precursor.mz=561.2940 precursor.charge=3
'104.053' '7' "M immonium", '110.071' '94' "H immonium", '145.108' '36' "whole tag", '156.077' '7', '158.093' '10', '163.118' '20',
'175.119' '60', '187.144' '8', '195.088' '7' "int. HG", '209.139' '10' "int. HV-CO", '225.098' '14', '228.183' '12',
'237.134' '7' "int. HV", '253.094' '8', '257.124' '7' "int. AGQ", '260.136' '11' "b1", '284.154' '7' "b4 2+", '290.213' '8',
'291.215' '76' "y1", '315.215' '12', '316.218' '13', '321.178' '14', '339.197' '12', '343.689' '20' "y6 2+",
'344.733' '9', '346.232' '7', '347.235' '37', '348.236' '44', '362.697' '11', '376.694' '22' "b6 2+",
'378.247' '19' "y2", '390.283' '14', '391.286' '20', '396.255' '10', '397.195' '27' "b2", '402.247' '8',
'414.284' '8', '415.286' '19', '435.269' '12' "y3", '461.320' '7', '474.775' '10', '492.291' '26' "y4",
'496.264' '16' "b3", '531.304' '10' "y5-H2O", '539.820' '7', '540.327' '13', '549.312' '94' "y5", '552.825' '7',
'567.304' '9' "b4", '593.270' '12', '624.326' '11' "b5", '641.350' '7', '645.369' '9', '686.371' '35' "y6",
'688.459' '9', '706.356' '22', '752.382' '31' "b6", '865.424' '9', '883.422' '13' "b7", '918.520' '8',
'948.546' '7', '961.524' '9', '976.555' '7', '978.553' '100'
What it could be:
  (itraq4)-N(deam)HVAGQMLHGGGSK(itraq4) 99%
Formula: C65[13C]6H116N22[15N]2O21S
Calculated monoisotopic mass: 1680.8610 Da
Precursor error: -0.5 ppm
Intensity explained: 49%
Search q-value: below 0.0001
Source protein: Carnitine O-acetyltransferase (Crat, P47934)
Location: 302-315
Taxon: Mus musculus
Observed mass: 1680.860 Da

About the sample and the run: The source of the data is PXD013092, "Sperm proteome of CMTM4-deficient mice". In terms of species, the sample is from Mus musculus. Conditions of this sample: material: sperm; itraq mix: Cmtm4 knockout and wild type. Protein digestion was performed with trypsin. Measurements were performed with Q Exactive as the instrument.